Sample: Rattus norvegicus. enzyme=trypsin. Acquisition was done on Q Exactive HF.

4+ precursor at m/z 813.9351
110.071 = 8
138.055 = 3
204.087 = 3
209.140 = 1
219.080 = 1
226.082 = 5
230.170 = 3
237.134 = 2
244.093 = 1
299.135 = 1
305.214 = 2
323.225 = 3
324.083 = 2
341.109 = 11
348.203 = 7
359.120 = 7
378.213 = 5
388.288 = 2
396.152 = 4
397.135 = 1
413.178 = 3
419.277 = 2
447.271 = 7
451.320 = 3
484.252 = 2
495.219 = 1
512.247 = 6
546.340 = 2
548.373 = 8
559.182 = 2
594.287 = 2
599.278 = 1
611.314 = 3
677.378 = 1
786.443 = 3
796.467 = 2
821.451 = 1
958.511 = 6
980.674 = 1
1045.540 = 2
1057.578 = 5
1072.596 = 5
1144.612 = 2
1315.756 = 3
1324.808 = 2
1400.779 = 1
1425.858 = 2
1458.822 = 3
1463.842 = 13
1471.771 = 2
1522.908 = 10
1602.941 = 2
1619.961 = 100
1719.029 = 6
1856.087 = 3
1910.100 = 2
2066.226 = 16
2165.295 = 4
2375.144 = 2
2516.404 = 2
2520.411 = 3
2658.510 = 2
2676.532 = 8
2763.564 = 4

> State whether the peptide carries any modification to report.
Yes, modified as follows: a TMTpro tag on K22 and a TMTpro tag on K24.

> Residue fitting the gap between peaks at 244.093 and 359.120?
Peak-to-peak difference 115.027; matches aspartate (D), residue mass 115.027.

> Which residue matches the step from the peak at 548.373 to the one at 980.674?
The gap amounts to 432.301; the matching residue is lysine (K) with a TMTpro tag at residue mass 432.302.

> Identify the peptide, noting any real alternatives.
ENDMSPSNNVVPIHVPPTTENK[+304.2071]PK[+304.2071]
Match probability: 0.99

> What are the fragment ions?
110.071 [imm H]; 209.140 [internal-HV-CO]; 219.080 [internal-MS]; 226.082 [b2-H2O+]; 237.134 [internal-HV]; 244.093 [b2+]; 299.135 [internal-PSN]; 305.214 [whole tag]; 341.109 [b3-H2O+]; 348.203 [internal-PIH]; 359.120 [b3+]; 413.178 [internal-PSNN]; 447.271 [internal-VPIH]; 451.320 [y1+]; 512.247 [internal-PSNNV]; 548.373 [y2+]; 559.182 [b5-H2O+]; 611.314 [internal-PSNNVV]; 980.674 [y3+]; 1324.808 [y6+]; 1425.858 [y7+]; 1522.908 [y8+]; 1602.941 [y9-NH3+]; 1619.961 [y9+]; 1719.029 [y10+]; 1856.087 [y11+]; 2066.226 [y13+]; 2165.295 [y14+]; 2658.510 [y19-H2O+]; 2676.532 [y19+]; 2763.564 [y20+]

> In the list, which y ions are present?
y1, y2, y3, y6, y7, y8, y9, y10, y11, y13, y14, y19 and y20.

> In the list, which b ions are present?
b2 and b3.

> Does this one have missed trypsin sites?
No site was missed.